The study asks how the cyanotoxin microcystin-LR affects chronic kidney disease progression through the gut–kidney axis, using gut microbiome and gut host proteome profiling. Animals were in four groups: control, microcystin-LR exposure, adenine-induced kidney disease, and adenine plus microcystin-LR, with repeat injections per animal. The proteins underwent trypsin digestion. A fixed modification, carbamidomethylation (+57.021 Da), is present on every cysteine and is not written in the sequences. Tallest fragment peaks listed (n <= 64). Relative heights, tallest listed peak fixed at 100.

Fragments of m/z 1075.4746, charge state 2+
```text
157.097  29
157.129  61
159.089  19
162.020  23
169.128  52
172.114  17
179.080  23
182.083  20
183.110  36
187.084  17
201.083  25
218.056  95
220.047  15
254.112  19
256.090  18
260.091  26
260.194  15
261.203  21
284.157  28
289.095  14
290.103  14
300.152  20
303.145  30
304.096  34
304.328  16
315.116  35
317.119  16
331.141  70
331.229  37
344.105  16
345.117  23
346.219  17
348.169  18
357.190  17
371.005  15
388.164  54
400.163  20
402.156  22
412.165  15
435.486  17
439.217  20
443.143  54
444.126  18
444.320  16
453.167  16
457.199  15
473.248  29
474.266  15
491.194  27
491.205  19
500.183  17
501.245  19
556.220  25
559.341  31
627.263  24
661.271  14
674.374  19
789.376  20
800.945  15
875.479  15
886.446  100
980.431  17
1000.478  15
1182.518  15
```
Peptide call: AVCGLCGNFNGNPDDDLALK (confidence 0.99)
Molecular formula: C89H140N26O32S2
Calculated mass: 2148.9568 Da
Precursor mass error: -10.3 ppm
Backbone bonds with an ion: 12 of 19
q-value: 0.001
Order not fixed by the main ion series: A1-C3, G7-G11, L19-K20
Ions assigned:
886.45 → y8
331.14 → b3
388.16 → b4
443.14 → internal PDDD
331.23 → y3
559.34 → y5
303.15 → a3
473.25 → a5
556.22 → internal PDDDL
627.26 → internal PDDDLA
789.38 → y7
300.15 → internal DLA
674.37 → y6
501.25 → b5
444.32 → y4
1000.48 → y9
260.19 → y2
661.27 → b6